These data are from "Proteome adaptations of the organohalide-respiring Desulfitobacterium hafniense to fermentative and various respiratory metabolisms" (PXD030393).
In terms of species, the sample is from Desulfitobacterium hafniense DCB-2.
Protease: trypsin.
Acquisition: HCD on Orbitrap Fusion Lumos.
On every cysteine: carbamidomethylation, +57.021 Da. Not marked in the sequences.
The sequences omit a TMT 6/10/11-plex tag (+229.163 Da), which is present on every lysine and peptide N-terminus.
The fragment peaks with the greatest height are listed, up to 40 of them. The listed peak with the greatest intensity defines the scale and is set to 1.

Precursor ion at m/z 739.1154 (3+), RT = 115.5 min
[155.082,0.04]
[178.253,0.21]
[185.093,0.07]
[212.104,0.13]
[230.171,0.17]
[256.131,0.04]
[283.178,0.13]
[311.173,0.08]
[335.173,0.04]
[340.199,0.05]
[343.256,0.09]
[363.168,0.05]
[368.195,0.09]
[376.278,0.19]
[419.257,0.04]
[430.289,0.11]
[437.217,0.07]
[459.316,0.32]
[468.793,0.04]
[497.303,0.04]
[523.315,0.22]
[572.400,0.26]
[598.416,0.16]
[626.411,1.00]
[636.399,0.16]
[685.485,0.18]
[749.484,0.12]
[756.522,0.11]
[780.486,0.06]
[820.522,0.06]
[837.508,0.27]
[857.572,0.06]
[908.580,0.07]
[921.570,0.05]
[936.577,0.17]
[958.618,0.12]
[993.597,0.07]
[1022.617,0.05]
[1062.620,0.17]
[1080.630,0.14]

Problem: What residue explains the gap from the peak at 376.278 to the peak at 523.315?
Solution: The separation is 147.037, consistent with methionine (M) with oxidation at residue mass 147.035.

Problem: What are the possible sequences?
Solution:
1. ISPVPGGVGSLTTALIM[Oxidation]K	0.99

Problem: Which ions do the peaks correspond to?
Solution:
m/z 376.278: y1 +K
m/z 523.315: y2 +M[Oxidation]
m/z 636.399: y3 +I
m/z 749.484: y4 +L
m/z 820.522: y5 +A
m/z 921.570: y6 +T
m/z 1022.617: y7 +T
m/z 343.256: b1 +I
m/z 430.289: b2 +S
m/z 626.411: b4 +PV
m/z 780.486: b6 +PG
m/z 837.508: b7 +G
m/z 936.577: b8 +V
m/z 993.597: b9 +G
m/z 1080.630: b10 +S
m/z 459.316: y2-CH4SO
m/z 572.400: y3-CH4SO
m/z 685.485: y4-CH4SO
m/z 756.522: y5-CH4SO
m/z 857.572: y6-CH4SO
m/z 958.618: y7-CH4SO
m/z 1062.620: b10-H2O
m/z 598.416: a4
m/z 908.580: a8
m/z 155.082: int PG
m/z 185.093: int SP
m/z 212.104: int PGG
m/z 311.173: int VPGG
m/z 368.195: int PGGVG
m/z 230.171: intact tag